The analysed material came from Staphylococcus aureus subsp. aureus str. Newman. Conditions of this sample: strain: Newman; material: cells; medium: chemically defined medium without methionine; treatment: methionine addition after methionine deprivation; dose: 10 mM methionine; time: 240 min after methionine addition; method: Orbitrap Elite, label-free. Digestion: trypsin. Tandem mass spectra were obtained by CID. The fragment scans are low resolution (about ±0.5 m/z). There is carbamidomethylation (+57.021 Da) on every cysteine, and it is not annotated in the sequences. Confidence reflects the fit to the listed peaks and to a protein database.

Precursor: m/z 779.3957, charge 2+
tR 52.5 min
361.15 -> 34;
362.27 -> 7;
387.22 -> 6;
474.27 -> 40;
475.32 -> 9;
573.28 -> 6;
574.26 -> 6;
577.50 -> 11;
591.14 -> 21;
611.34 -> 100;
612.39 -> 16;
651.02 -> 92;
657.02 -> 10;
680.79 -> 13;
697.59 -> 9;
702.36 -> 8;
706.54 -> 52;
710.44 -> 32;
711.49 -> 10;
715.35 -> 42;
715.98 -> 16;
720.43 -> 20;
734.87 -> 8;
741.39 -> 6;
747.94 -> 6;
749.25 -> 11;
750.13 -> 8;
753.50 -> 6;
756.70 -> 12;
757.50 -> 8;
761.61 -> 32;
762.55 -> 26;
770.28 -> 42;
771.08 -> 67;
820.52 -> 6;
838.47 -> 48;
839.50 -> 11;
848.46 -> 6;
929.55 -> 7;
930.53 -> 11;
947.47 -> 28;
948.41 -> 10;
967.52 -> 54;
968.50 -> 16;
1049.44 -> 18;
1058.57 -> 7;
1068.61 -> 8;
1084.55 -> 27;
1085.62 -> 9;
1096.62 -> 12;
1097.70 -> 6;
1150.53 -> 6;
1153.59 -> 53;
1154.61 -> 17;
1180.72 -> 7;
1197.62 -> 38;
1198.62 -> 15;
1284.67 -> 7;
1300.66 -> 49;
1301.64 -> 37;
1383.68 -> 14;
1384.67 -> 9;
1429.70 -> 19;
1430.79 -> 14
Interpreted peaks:
  361.15 y2
  362.27 y2 isotope
  387.22 b3-H2O
  474.27 y3
  475.32 y3 isotope
  573.28 b5-H2O
  574.26 b5-NH3
  577.50 y9^2
  611.34 y4
  612.39 y4 isotope
  651.02 y10^2
  702.36 b6-H2O
  710.44 y5
  711.49 y5 isotope
  715.35 y11^2
  720.43 b6
  770.28 p-H2O^2
  838.47 y6
  839.50 y6 isotope
  848.46 b7
  929.55 b8-H2O
  930.53 b8-NH3
  947.47 b8
  948.41 b8 isotope
  967.52 y7
  968.50 y7 isotope
  1084.55 b9
  1085.62 b9 isotope
  1096.62 y8
  1097.70 y8 isotope
  1153.59 y9
  1154.61 y9 isotope
  1180.72 b10-NH3
  1197.62 b10
  1198.62 b10 isotope
  1300.66 y10
  1301.64 y10 isotope
  1383.68 b11
  1384.67 b11 isotope
  1429.70 y11
  1430.79 y11 isotope
Hits:
1) KEFGEEQVHIWR | high
Mods: none
Formula: C71H104N20O20
Calculated mass: 1556.7736 Da
Precursor error: +2.1 ppm
Bond coverage: 11 of 11
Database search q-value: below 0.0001
Order taken from the database: none